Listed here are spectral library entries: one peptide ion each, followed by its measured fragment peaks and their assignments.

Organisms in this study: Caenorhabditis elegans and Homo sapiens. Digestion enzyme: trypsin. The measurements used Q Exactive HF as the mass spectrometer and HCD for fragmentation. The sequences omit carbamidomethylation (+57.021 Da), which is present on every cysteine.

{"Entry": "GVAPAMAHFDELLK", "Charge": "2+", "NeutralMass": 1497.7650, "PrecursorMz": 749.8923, "peakList": [[104.0533, 8.8, "M immonium"], [110.0717, 35.4, "H immonium"], [115.0868, 7.0], [120.0811, 48.9, "F immonium"], [127.0867, 8.2], [129.1025, 100.0, "a2"], [130.0652, 6.8], [130.0865, 39.0, "y1-NH3"], [136.0757, 40.0], [141.1024, 34.4, "internal AP-CO"], [143.1182, 9.9, "internal VA-CO"], [147.1129, 71.1, "y1"], [155.0815, 14.5], [157.0972, 90.6, "b2"], [159.0758, 6.7], [159.0914, 8.8], [169.0973, 62.5, "internal AP"], [169.1334, 19.0], [171.1130, 10.9, "internal VA"], [173.1284, 8.9], [175.1196, 21.4], [183.0768, 7.3], [183.1132, 15.3], [183.1491, 8.2], [185.1648, 8.7], [186.1237, 8.3], [187.1440, 11.8], [197.1277, 11.4], [198.0585, 9.8], [199.1070, 9.3], [199.1802, 11.4], [200.1030, 24.2], [201.1239, 15.9], [203.1028, 8.3], [211.1434, 7.0], [212.1025, 6.5], [213.1597, 8.4], [215.1392, 12.3, "internal EL-CO"], [226.1195, 10.6], [227.1024, 6.4], [228.1348, 24.3, "b3"], [229.1178, 8.9], [231.0972, 9.1], [240.1340, 17.8, "internal APA"], [243.1338, 10.0, "internal EL"], [244.1653, 9.8], [254.1488, 9.3], [258.1441, 7.7], [260.1968, 28.2, "y2"], [286.1390, 9.8], [300.1371, 15.6, "internal PAM"], [313.1900, 10.0], [325.1872, 6.5, "b4"], [371.1749, 13.9, "internal APAM"], [373.2808, 6.4, "y3"], [402.2325, 8.0], [414.2368, 12.3], [450.1873, 13.6], [451.2396, 6.9, "y7++"], [480.2360, 7.1], [502.3222, 10.1, "y4"], [508.2337, 11.0, "internal PAMAH"], [528.2755, 9.6], [552.2837, 13.9, "y9++"], [587.8013, 13.2, "y10++"], [617.3559, 10.4, "y5"], [636.3276, 51.1, "y11++"], [642.2882, 6.8], [655.2991, 7.0, "internal PAMAHF"], [671.8443, 17.3, "y12++"], [696.3709, 11.0], [697.3653, 7.7], [713.3218, 9.6], [753.3904, 12.7], [755.3889, 13.0], [764.4256, 19.2, "y6"], [770.3295, 7.6], [826.4249, 11.0], [844.3734, 8.0], [857.4835, 8.1], [858.4888, 10.8], [899.3719, 17.2], [901.4810, 27.5, "y7"], [921.4711, 8.0], [922.4918, 13.1], [923.4833, 7.2], [970.3956, 8.7], [972.5190, 24.6, "y8"], [973.5088, 8.5], [978.5002, 7.3], [979.5050, 10.1], [984.4687, 6.8], [1012.4534, 19.3], [1083.4917, 6.5], [1103.5581, 21.2, "y9"], [1104.5471, 8.1], [1125.5457, 11.7], [1126.5109, 9.0, "b11"], [1174.5927, 15.9, "y10"], [1271.6431, 27.6, "y11"]]}
Estimated confidence: 99%

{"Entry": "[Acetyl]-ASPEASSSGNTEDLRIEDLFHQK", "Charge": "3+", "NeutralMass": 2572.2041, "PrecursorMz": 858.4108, "peakList": [[183.0770, 7.4, "b2-H2O"], [185.0922, 20.3, "internal SP"], [199.1079, 58.1, "internal PE-CO"], [201.0871, 11.3, "b2"], [201.1229, 4.9], [216.0975, 5.7, "internal NT"], [227.1027, 100.0, "internal PE"], [239.1497, 5.6], [240.1339, 5.1], [243.1083, 6.6], [245.1127, 4.8], [252.1337, 11.6], [257.1615, 18.2, "y2-H2O"], [258.1438, 29.1, "y2-NH3"], [266.1244, 18.0, "internal HQ"], [275.1714, 24.0, "y2"], [280.1290, 22.4, "b3-H2O"], [285.1326, 6.6, "internal FH"], [286.1398, 4.8], [296.1231, 7.8, "internal SPE-H2O"], [298.1399, 57.4, "b3"], [314.1345, 27.2, "internal SPE"], [357.1757, 5.1], [367.1608, 11.8], [377.1912, 4.9], [385.1722, 24.7, "internal SPEA"], [394.2179, 4.1, "y3-H2O"], [398.2160, 5.0, "internal LFH"], [409.1723, 15.2, "b4-H2O"], [412.2306, 35.2, "y3"], [427.1812, 25.6, "b4"], [454.1900, 5.5], [472.2026, 5.1, "internal PEASS"], [480.2101, 5.8, "b5-H2O"], [498.2218, 9.3, "b5"], [541.2234, 4.5], [559.2999, 14.4, "y4"], [627.3417, 5.0], [649.8654, 28.0, "y10++"], [659.4916, 4.0], [672.3842, 30.4, "y5"], [707.3701, 4.9], [780.0422, 5.2], [785.7097, 6.2], [786.0557, 9.7], [786.3718, 6.0], [787.4005, 5.4], [791.7175, 22.1, "y21+++"], [822.9150, 5.2], [834.8971, 4.9], [878.4140, 5.3], [879.4337, 5.5], [887.4499, 5.8], [899.4333, 5.2, "y7-NH3"], [901.4176, 6.3], [906.9636, 5.0], [907.9550, 24.4, "y15++"], [909.9291, 4.7], [921.9355, 6.0], [922.4182, 7.0], [942.9443, 5.4], [951.4721, 28.9, "y16++"], [965.4602, 8.5], [974.4600, 4.9], [974.9490, 4.4], [986.4800, 8.4, "y17-NH3++"], [994.9885, 38.4, "y17++"], [1000.9602, 6.7], [1001.4671, 9.4], [1010.4689, 5.0], [1029.5126, 10.5], [1034.5042, 5.6], [1038.5044, 74.7, "y18++"], [1043.4977, 4.0], [1047.4716, 4.3], [1050.4823, 5.9], [1056.4860, 5.5], [1065.0181, 9.8, "y19-H2O++"], [1065.5090, 18.5, "y19-NH3++"], [1074.0231, 70.8, "y19++"], [1129.5385, 9.5, "y20-H2O++"], [1138.5477, 28.6, "y20++"], [1139.5244, 12.6], [1143.5320, 4.7], [1187.0815, 11.3, "y21++"], [1187.5610, 14.3], [1188.0461, 9.7], [1229.5634, 5.8], [1230.5775, 8.0, "y22++"], [1298.7283, 14.1, "y10"], [1317.5907, 4.4], [1318.5887, 5.4], [1404.6267, 11.9], [1475.6519, 7.4], [1490.7021, 5.6], [1577.7345, 7.0], [1664.7609, 7.8], [1735.7961, 7.0], [1801.8330, 4.9], [1872.8503, 4.0]]}
Estimated confidence: 99%